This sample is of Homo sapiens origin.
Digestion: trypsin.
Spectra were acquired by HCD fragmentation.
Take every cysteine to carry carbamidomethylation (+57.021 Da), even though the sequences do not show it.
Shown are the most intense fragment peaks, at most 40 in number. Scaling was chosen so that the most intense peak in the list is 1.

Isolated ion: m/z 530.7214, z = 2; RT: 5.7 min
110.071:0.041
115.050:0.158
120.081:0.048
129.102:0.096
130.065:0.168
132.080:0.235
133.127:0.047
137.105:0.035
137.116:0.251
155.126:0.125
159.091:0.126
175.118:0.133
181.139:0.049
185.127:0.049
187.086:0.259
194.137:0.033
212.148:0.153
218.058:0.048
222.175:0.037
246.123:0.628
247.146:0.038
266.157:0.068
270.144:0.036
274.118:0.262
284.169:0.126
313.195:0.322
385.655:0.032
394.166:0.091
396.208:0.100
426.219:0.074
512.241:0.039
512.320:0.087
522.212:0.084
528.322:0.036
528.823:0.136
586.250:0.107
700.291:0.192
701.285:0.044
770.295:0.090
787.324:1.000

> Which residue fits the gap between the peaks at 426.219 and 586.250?
The gap equals 160.031 and corresponds to cysteine (C) with carbamidomethylation, which has a residue mass of 160.031.

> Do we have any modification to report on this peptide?
Nope.

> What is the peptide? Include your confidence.
SWSNCNHR
Confidence: 99%

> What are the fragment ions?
[(175.118, "y1 +R"), (426.219, "y3 +NH"), (586.250, "y4 +C"), (700.291, "y5 +N"), (787.324, "y6 +S"), (394.166, "y6²⁺"), (274.118, "b2 +SW"), (770.295, "y6-NH3"), (385.655, "y6-NH3²⁺"), (246.123, "a2"), (522.212, "precursor-NH3²⁺"), (110.071, "immonium H"), (159.091, "immonium W")]

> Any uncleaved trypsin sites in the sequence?
Missed sites: 0.